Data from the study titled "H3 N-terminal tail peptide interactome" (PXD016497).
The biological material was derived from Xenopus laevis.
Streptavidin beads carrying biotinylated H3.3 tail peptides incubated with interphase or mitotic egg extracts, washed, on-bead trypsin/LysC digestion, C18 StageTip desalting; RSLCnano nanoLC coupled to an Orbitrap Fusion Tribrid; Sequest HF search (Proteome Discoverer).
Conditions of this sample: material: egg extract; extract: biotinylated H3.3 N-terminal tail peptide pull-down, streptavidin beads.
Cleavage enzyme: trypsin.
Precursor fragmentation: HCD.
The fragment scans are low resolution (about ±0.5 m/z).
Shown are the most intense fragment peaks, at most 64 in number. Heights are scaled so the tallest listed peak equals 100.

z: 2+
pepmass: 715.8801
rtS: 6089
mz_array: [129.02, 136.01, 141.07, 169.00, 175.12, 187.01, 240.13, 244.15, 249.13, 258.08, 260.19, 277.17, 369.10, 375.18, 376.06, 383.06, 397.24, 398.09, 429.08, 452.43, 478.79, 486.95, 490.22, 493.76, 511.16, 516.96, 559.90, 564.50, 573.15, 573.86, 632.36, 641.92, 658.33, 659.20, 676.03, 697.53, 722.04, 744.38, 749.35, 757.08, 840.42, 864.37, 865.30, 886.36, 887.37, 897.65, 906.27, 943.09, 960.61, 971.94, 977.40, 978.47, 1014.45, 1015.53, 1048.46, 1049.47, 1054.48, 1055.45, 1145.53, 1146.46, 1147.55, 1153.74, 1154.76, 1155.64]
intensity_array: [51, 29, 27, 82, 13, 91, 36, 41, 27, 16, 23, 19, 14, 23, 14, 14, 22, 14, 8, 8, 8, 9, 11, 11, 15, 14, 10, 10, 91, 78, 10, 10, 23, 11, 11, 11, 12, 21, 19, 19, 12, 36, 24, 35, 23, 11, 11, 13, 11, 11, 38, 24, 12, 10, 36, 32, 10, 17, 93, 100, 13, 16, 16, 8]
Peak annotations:
260.19: y2+ +KL
375.18: y3+ +D
749.35: y6+ +NFL
864.37: y7+ +D
977.40: y8+ +L
1048.46: y9+ +A
1145.53: y10+ +P
573.15: y10++
187.01: b2+ +EG
383.06: b4+ +VP
169.00: b2-H2O+
258.08: a3+
865.30: y7+ isotope
978.47: y8+ isotope
Putative IDs: {"EGVPALDNFLDKL": 0.99}
Theoretical neutral mass: 1429.7453 Da; Matched intensity: 38%; Bond coverage: 8 of 12; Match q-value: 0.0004; Order not shown by the fragments: E1-G2, N8-L10, K12-L13